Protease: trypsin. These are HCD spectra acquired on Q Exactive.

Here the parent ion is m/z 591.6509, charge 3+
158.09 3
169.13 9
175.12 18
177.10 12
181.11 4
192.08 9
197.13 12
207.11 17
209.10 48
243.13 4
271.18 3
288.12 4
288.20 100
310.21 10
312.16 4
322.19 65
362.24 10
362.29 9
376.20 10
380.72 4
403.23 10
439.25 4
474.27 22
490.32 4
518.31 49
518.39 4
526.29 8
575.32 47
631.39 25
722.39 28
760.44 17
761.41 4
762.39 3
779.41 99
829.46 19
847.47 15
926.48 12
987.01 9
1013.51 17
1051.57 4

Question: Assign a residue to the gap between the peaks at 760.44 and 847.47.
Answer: The interval measures 87.03 and matches serine (S), residue mass 87.03.

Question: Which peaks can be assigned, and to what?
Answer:
mz,ion
288.20,y2
779.41,y7
322.19,b3
518.31,b5
209.10,b2
575.32,y5
722.39,y6
631.39,b6
474.27,y4
829.46,b8-H2O
175.12,y1
1013.51,y9
760.44,b7
847.47,b8
926.48,y8
197.13,internal-PV
310.21,internal-LPV
403.23,y3
169.13,internal-PV-CO
526.29,b10++
490.32,a5
761.41,y7-H2O
243.13,internal-LE
181.11,a2
439.25,internal-PVLE
380.72,b7++
288.12,internal-TAD
1051.57,b10
271.18,y2-NH3
158.09,y1-NH3

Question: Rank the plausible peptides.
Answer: {"AHLPVLESFGFTADLR": "high, 99%"}

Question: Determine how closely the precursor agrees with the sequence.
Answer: Error in ppm: +2.9 (calculated m/z 591.6492).

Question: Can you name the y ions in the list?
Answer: y1, y2, y3, y4, y5, y6, y7, y8 and y9.

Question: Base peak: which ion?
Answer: m/z 288.20 is labelled y2, which refers to the last 2 residues (LR), charge 1+.